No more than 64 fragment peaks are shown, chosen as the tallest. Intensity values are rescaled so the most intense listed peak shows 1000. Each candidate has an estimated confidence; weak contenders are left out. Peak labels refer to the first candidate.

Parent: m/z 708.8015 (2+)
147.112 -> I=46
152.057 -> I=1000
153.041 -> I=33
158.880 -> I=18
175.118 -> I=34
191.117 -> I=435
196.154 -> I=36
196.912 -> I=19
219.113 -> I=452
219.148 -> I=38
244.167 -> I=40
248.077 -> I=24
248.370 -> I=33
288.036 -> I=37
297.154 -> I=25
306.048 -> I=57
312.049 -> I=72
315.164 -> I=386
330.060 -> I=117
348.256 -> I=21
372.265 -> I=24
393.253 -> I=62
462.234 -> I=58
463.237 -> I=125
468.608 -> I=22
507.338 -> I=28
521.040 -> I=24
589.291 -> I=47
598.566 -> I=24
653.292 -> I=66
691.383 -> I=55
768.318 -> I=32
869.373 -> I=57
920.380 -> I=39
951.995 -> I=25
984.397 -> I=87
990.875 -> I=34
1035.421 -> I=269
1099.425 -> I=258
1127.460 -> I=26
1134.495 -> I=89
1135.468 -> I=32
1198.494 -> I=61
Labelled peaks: y1+ at 175.12, y5+ at 653.29, y6+ at 768.32, y7+ at 869.37, y8+ at 984.40, y9+ at 1099.43, y10+ at 1198.49, b2+ at 219.11, y5-CH4SO+ at 589.29, y9-CH4SO+ at 1035.42, y10-CH4SO+ at 1134.50, a2+ at 191.12
Best hit: AFVDDTDTETM(ox)R - 0.99
PTMs: oxidation on M11
Calculated monoisotopic mass: 1415.5875 Da
Precursor mass error: +0.7 ppm
Backbone bonds with an ion: 7 of 11
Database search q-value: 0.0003
Source protein: glutamate--tRNA ligase (ears-1, Q23315)
Location: 285-296
Protein's organism: Caenorhabditis elegans

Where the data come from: Sample from Caenorhabditis elegans. Sample details: material: whole worm lysate, RNA bait pulldown; time: gravid adult; medium: NGM plates with E. coli HB101. The enzyme used for digestion was trypsin. The mass spectrometer was Q Exactive. Fragment peaks have been charge-reduced to 1+ wherever their charge could be determined.